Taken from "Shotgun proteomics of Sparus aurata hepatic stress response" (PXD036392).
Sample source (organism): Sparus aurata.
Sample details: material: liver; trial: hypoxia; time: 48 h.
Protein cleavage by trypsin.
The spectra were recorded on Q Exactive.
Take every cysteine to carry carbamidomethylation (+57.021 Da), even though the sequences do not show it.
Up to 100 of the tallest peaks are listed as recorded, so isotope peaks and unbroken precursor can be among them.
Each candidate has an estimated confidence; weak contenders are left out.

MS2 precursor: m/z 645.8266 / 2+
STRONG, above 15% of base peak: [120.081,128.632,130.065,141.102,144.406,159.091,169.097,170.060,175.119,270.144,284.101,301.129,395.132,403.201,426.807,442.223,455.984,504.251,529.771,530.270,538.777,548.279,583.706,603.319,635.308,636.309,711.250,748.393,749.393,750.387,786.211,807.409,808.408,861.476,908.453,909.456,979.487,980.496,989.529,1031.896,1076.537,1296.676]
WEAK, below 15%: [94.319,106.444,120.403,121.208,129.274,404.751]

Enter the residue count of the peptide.
A total of 13 residues.

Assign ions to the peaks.
- y(1), 175.119
- y(4), 403.201
- y(5), 504.251
- y(6), 603.319
- y(7), 750.387
- y(8), 807.409
- y(9), 908.453
- y(10), 979.487
- y(11), 1076.537
- y(11)^2, 538.777
- y(11)-H2O^2, 529.771
- y(11)-NH3^2, 530.270
- internal PA-CO, 141.102
- internal PA, 169.097
- internal PAT, 270.144
- Imm-F, 120.081
- y(8) iso1, 808.408
- y(9) iso1, 909.456
- y(10) iso1, 980.496

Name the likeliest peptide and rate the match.
VDPATGFVTGGNR
Match probability: 99%

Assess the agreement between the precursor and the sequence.
m/z calculated: 645.8255. Resulting error: +1.7 ppm.

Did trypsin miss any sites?
No, none.

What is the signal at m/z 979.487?
The ion y(10) accounts for m/z 979.487: the last 10 residues (ATGFVTGGNR), charge 1+.